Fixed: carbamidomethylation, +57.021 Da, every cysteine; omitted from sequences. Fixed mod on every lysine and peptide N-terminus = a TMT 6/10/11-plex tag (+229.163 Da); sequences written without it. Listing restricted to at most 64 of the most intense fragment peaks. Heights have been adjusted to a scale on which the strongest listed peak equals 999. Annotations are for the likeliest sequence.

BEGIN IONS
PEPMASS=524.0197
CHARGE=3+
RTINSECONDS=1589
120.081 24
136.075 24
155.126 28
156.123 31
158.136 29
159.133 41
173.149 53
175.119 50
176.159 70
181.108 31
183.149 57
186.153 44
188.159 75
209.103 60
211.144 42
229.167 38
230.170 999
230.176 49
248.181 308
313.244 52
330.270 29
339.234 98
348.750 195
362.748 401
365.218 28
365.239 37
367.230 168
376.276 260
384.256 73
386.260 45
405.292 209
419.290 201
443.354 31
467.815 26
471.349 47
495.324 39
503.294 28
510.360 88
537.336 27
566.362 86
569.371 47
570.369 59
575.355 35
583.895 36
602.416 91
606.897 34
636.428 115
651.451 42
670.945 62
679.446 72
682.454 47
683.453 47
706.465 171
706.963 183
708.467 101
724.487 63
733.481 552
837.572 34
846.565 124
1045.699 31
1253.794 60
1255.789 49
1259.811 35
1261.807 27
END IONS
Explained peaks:
| m/z | ion |
|---|---|
| 376.276 | y1 |
| 636.428 | y3 |
| 733.481 | y4 |
| 846.565 | y5 |
| 602.416 | y6++ |
| 367.230 | b1 |
| 724.487 | b2 |
| 362.748 | b2++ |
| 837.572 | b3 |
| 419.290 | b3++ |
| 467.815 | b4++ |
| 339.234 | a1 |
| 120.081 | imm F |
| 230.170 | whole tag |
Shortlist: {"HKLPLFK": "98%"}
Chemical formula: C68[13C]12H131N14[15N]3O14
Precursor mass error: -0.1 ppm
Share of listed intensity explained: 50%
Backbone bonds with an ion: 5 of 6
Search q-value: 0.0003
Order not shown by the fragments: L5-F6

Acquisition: The material is from Rattus norvegicus. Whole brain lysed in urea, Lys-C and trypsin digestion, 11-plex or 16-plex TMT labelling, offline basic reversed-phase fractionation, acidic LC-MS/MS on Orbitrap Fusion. Sample conditions: material: whole brain. enzyme=trypsin. Measured on Orbitrap Fusion (HCD).